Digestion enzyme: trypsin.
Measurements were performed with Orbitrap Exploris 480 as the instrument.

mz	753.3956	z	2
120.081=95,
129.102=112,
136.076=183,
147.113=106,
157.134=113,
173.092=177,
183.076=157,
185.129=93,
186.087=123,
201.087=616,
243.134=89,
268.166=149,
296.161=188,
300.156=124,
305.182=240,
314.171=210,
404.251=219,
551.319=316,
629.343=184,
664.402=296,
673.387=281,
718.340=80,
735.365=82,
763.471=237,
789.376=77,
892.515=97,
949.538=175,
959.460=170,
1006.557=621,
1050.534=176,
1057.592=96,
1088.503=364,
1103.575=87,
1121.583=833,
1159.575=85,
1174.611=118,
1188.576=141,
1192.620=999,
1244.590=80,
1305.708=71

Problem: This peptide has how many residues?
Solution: 15 residues.

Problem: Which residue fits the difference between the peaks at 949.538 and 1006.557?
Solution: The spacing of 57.019 matches glycine (G), whose residue mass is 57.021.

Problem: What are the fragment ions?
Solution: y1 147.11, y3 305.18, y4 404.25, y5 551.32, y6 664.40, y7 763.47, y8 892.52, y9 949.54, y10 1006.56, y11 1121.58, y12 1192.62, y13 1305.71, b2 201.09, b3 314.17, y1-H2O 129.10, y11-H2O 1103.58, y12-H2O 1174.61, b2-H2O 183.08, b3-H2O 296.16, a2 173.09, int AI-CO 157.13, int AI 185.13, int IAD 300.16, immonium F 120.08

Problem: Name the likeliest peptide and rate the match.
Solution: EAIADGGEVLFVGTK, probability 0.99

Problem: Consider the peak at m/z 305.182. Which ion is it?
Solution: mz=305.182; ion=y3; description=the last 3 residues (GTK), charge 1+